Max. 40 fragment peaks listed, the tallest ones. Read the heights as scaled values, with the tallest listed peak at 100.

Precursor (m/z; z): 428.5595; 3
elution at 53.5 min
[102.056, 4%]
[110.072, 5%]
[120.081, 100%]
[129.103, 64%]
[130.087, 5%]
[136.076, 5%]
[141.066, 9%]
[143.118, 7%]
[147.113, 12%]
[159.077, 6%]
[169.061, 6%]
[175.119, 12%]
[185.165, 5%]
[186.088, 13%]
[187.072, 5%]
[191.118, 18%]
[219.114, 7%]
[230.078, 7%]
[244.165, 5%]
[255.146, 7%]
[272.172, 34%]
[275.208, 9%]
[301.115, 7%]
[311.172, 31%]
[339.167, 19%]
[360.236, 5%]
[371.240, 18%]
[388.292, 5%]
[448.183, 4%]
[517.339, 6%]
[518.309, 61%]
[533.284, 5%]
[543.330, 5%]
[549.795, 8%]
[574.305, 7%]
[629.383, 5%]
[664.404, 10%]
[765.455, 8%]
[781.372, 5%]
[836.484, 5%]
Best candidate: QGFAYSTATIPK (prob. 90%)
Modified residues: none
Cleavages seen: 3 of 11
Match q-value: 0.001
Protein: Etl4 protein (Etl4, B2RY09)
Protein positions: 544-555
Order not fixed by the main ion series: Q1-G2, F3-I10
Interpreted peaks: y1 (147.113) | y2 (244.165) | y10^2 (549.795) | b2 (186.088) | y1-18 (129.103) | y1-17 (130.087) | b2-17 (169.061) | imm F (120.081) | imm Y (136.076)

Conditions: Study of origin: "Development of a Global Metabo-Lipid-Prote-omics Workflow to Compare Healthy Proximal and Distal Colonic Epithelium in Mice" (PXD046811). The sample was sourced from Mus musculus. Recorded for this sample: genotype: wild type; health: healthy. The protease here was trypsin. Acquisition: HCD on Q Exactive HF-X.